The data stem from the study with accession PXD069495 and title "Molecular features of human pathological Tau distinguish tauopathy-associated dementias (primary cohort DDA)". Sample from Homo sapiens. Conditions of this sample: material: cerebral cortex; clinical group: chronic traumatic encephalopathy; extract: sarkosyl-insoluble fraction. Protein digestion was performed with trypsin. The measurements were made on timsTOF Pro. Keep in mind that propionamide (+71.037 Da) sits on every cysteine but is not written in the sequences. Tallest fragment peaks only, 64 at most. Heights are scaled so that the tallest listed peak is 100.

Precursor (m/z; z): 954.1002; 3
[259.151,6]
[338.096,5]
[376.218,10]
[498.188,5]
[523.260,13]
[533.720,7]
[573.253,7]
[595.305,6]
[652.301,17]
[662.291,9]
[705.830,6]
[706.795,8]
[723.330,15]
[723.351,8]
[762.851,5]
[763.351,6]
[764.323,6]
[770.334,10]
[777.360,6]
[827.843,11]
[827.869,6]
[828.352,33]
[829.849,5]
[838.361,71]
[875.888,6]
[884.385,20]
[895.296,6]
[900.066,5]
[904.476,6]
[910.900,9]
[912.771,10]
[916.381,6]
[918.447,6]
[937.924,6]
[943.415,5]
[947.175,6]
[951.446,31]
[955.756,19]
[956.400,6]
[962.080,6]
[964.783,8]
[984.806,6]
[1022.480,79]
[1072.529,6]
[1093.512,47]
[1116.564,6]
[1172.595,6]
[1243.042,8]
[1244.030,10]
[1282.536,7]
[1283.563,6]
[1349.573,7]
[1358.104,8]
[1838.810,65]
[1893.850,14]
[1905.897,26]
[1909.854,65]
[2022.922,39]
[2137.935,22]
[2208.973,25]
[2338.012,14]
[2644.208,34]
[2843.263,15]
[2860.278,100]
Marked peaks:
376.218 → y3
523.260 → y4
652.301 → y5
723.330 → y6
838.361 → y7
951.446 → y8
1022.480 → y9
1093.512 → y10
2644.208 → y25
1282.536 → b13
770.334 → b15 2+
827.843 → b16 2+
884.385 → b17 2+
1838.810 → b18
1909.854 → b19
2022.922 → b20
2137.935 → b21
2208.973 → b22
2338.012 → b23
1243.042 → b24 2+
875.888 → b17-NH3 2+
910.900 → b18-H2O 2+
2860.278 → prec
Rank 1: SEPSSPDHGSSTIEQDLAALDAEM[Oxidation]TQK
Confidence: very likely, 90%
Next best: none found
Elemental formula: C116H186N32O50S
Precursor mass error: +2.5 ppm
Share of listed intensity explained: 68%
Bond coverage: 12 of 26
Source protein: 1-phosphatidylinositol 4,5-bisphosphate phosphodiesterase beta-1 (PLCB1, Q9NQ66)
Neutral mass: 2859.279 Da
Order taken from the database: S1-E2, P3-I13, E14-Q15, T25-K27